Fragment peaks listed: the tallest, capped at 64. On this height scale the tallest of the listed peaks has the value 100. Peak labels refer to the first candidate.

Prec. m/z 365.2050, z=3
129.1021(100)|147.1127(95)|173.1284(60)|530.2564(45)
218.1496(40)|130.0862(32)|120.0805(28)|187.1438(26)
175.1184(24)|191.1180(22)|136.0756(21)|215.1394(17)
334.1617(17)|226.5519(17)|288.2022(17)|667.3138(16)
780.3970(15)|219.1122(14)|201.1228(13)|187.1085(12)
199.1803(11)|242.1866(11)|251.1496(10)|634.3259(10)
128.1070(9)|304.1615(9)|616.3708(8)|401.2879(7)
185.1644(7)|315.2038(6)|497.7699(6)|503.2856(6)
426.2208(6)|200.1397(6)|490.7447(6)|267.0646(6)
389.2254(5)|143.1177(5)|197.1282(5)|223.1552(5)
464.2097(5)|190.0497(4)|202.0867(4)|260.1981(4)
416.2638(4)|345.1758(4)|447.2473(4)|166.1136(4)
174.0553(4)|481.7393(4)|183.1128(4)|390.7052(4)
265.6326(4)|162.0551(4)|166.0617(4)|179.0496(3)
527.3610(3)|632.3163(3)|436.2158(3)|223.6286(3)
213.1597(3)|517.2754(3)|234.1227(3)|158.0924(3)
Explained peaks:
mz,ion
175.1184,y1
304.1615,y2
530.2564,y4
265.6326,y4²⁺
667.3138,y5
334.1617,y5²⁺
780.3970,y6
390.7052,y6²⁺
447.2473,y7²⁺
497.7699,y8²⁺
201.1228,b2
158.0924,y1-NH3
183.1128,b2-H2O
173.1284,a2
Shortlist:
* VTILHPEER	99%
Formula: C48H80N14O15 | Precursor error: +0.4 ppm | Matched intensity: 26% | Backbone bonds with an ion: 7 of 8 | From protein: 2-amino-4-ketopentanoate thiolase (Ferpe_1991, H9UEU6) | Taxon: Fervidobacterium pennivorans | Observed mass: 1092.593 Da | Specificity: one end was not made by the enzyme | Order taken from the database: P6-E7

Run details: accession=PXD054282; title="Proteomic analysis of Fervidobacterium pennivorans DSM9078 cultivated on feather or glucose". Taxon: Fervidobacterium pennivorans DSM 9078. Experimental condition: strain: DSM 9078; genome: CP003260. Digestion: trypsin. MS instrument: Orbitrap Exploris 480.